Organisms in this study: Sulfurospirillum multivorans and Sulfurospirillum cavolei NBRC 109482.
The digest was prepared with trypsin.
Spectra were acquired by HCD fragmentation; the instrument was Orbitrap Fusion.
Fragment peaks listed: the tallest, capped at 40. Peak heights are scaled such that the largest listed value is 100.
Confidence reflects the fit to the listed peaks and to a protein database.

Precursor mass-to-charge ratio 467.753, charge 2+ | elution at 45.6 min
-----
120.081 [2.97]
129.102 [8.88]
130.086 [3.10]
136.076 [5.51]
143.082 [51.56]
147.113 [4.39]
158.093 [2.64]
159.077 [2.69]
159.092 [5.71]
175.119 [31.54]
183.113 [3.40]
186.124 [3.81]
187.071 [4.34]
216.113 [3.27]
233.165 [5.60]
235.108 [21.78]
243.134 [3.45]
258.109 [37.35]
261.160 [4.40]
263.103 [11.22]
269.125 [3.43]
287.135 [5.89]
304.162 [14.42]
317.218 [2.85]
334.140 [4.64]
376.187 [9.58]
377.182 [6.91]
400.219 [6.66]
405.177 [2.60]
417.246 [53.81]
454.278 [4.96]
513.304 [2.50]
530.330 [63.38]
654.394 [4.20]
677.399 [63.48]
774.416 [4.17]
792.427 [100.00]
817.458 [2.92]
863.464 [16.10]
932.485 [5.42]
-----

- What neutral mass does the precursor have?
  (m/z − 1.00728) × 2 = 933.491 Da.

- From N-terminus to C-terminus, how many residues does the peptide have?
  Its length is 8 residues.

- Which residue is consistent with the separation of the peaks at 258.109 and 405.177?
  The gap is 147.068, which matches phenylalanine (F), residue mass 147.068.

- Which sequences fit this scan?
  1. AADFLLER (confident, 99%)

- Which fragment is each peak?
  120.081 = imm. F | 143.082 = b2 | 158.093 = y1-17 | 159.077 = internal-AD-28 | 175.119 = y1 | 187.071 = internal-AD | 233.165 = internal-FL-28 | 235.108 = internal-DF-28 | 243.134 = internal-LE | 258.109 = b3 | 261.160 = internal-FL | 263.103 = internal-DF | 287.135 = y2-17 | 304.162 = y2 | 334.140 = internal-ADF | 376.187 = internal-DFL | 377.182 = a4 | 400.219 = y3-17 | 405.177 = b4 | 417.246 = y3 | 513.304 = y4-17 | 530.330 = y4 | 677.399 = y5 | 774.416 = y6-18 | 792.427 = y6 | 863.464 = y7
Probable second peptide in the scan: LNGWDYTVHGIK, 3+, precursor 468.24. Ions: 147.113 = y1 | 317.218 = y3 | 454.278 = y4 | 654.394 = y6 | 817.458 = y7 | 932.485 = y8